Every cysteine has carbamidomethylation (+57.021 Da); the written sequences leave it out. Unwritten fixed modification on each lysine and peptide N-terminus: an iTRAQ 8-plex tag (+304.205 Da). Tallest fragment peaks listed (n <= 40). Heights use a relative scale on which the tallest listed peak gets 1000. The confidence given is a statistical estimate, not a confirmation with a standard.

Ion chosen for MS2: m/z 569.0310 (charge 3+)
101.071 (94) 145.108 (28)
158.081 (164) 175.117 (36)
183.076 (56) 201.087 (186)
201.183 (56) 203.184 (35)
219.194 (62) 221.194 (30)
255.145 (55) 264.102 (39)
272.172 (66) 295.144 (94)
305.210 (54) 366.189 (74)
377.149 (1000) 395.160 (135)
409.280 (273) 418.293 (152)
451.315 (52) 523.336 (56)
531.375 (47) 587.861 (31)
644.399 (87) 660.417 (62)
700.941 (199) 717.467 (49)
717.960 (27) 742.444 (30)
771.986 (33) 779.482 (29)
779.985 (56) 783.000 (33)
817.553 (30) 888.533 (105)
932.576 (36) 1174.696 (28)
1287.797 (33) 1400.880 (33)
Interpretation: LLELDLKPR - 99%
Matched intensity: 32%; Source protein: dihydroxy-acid dehydratase (PHATRDRAFT_20547, B7G0B2); Taxon: Phaeodactylum tricornutum
Identified fragments: y4 2+ = 409.280 | b1 = 418.293 | b5 = 888.533 | y8 2+ = 644.399 | y2 = 272.172 | b3 = 660.417 | y6 2+ = 523.336 | y2-NH3 = 255.145 | whole tag = 305.210 | b7 2+ = 717.467 | b2 = 531.375 | y5 = 932.576 | y1 = 175.117 | y8 = 1287.797 | y7 2+ = 587.861 | y4 = 817.553 | y7 = 1174.696

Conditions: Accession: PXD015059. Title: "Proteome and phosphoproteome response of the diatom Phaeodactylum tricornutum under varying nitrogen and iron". The sample is from Phaeodactylum tricornutum. Proteins were proteolysed with trypsin. The instrument was LTQ Orbitrap Velos.